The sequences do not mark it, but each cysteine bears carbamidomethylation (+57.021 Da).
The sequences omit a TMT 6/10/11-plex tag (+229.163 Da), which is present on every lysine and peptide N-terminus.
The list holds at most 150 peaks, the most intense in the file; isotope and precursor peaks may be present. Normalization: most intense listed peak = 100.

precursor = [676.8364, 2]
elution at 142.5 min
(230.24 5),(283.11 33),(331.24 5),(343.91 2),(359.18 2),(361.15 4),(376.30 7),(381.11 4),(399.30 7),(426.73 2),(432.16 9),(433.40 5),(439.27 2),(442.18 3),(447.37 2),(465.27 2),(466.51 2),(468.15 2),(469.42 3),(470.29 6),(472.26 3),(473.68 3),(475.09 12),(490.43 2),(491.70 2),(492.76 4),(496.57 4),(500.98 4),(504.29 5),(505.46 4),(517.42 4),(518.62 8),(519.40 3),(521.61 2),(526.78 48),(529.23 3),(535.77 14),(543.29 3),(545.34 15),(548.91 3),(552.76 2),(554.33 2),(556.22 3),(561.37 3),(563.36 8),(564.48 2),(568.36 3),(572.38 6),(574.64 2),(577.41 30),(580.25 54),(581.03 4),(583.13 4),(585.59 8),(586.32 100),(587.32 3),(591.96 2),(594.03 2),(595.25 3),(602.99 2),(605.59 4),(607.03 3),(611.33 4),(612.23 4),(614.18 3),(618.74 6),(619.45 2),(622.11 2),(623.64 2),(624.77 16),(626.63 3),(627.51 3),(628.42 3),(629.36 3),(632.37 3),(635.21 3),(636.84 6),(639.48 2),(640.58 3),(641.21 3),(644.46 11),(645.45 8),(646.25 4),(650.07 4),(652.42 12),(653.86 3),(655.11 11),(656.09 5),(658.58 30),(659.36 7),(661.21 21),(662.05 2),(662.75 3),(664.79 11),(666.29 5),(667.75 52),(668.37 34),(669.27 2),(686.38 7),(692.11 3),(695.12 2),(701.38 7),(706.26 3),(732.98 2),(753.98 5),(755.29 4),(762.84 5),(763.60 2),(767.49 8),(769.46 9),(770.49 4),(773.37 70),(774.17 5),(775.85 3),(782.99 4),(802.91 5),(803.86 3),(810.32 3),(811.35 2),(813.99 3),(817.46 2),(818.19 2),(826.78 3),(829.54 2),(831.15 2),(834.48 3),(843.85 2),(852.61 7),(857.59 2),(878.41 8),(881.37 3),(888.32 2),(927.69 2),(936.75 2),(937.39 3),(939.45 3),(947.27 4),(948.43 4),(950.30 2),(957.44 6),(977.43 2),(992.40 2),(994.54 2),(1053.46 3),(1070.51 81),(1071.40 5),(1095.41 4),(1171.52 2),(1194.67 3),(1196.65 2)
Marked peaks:
- y2, 283.11
- b1, 361.15
- b2, 475.09
- b3, 572.38
- y5, 580.25
- parent-H2O++, 667.75
- b4, 686.38
- b5, 773.37
- y8, 878.41
- b7-H2O, 939.45
- b7, 957.44
- b8-NH3, 1053.46
- b8, 1070.51
- b8 13C, 1071.40
Sequences that fit: {"MNPNSPSITY": "99%"}
Error: -4.6 ppm; Bonds covered: 7 of 9; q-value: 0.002; Protein: Enhancer of rudimentary homolog (Erh, A0A8I6GLN9); Position in protein: 62-71; Peptide ends: one end was not made by the enzyme; Stretches of unproven order: P6-S7, T9-Y10

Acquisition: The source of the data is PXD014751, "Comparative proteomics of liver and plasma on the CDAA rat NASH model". Taxon: Rattus norvegicus. Recorded for this sample: strain: Han Wistar (RjHan:WI); time: 12 weeks on diet; diet: CDAA and CSAA animals mixed in one TMT plex. The proteins were cleaved with trypsin. Mass spectrometer: Orbitrap Fusion Lumos. Fragmentation method: CID. Expect fragment mass errors of up to 0.5 m/z.